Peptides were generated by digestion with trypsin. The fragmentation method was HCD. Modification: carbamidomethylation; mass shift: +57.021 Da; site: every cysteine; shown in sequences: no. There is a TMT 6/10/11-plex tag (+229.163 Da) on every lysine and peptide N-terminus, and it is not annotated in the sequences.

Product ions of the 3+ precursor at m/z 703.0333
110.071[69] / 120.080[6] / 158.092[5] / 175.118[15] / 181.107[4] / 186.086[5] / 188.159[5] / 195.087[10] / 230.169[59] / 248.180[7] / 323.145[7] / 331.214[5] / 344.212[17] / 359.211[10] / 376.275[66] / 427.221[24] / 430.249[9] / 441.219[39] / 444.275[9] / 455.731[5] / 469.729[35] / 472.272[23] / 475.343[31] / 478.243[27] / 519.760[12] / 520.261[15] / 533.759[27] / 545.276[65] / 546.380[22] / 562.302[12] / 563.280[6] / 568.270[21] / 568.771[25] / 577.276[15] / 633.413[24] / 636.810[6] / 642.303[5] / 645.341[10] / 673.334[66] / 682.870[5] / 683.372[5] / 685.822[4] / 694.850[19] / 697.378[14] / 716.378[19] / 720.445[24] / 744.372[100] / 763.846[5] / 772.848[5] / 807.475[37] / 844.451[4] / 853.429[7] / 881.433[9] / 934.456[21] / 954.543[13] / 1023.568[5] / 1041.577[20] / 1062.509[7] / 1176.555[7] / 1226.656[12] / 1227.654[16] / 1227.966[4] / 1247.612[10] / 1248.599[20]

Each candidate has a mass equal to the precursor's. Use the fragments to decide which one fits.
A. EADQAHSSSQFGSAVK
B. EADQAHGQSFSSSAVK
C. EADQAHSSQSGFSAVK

Which one? B, EADQAHGQSFSSSAVK.

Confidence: 99%
Peak labels: 744.372 = b5, 110.071 = imm H, 673.334 = b4, 376.275 = y1, 545.276 = b3, 230.169 = whole tag, 441.219 = b6 2+, 807.475 = y6, 469.729 = b7 2+, 475.343 = y2, 533.759 = b8 2+, 568.771 = b9-H2O 2+ isotope, 720.445 = y5, 633.413 = y4, 546.380 = y3, 568.270 = b9-H2O 2+, 1041.577 = y8, 716.378 = a5, 1227.654 = y10 isotope, 577.276 = b9 2+, 954.543 = y7, 1226.656 = y10, 645.341 = a4, 359.211 = b1, 195.087 = int HG, 881.433 = b6, 430.249 = b2, 323.145 = int HGQ, 120.080 = imm F, 331.214 = a1, 158.092 = int GQ-CO, 772.848 = b13-NH3 2+, 186.086 = int GQ, 1023.568 = y8-H2O